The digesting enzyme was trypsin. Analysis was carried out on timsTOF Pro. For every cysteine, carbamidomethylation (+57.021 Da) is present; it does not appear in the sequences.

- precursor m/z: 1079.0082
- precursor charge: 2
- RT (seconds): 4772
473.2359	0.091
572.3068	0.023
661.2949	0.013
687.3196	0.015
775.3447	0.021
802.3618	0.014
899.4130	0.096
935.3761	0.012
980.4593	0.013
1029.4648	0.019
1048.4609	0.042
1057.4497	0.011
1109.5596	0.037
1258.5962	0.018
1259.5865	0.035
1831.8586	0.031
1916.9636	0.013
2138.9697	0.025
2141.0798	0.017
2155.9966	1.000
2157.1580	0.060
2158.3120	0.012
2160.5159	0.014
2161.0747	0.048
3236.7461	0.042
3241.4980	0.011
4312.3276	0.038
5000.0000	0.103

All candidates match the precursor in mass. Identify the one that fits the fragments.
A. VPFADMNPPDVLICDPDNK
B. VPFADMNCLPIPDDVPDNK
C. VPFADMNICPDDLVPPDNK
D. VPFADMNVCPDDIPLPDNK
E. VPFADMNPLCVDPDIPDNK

Candidate B. Matched ions (b and y): 4 for A, 12 for B, 6 for C, 4 for D and 4 for E.

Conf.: high
Interpreted peaks: y4 at 473.2359; y5 at 572.3068; y6 at 687.3196; y7 at 802.3618; y8 at 899.4130; y10 at 1109.5596; y18++ at 1029.4648; b6 at 661.2949; b7 at 775.3447; b8 at 935.3761; b9 at 1048.4609; b11 at 1258.5962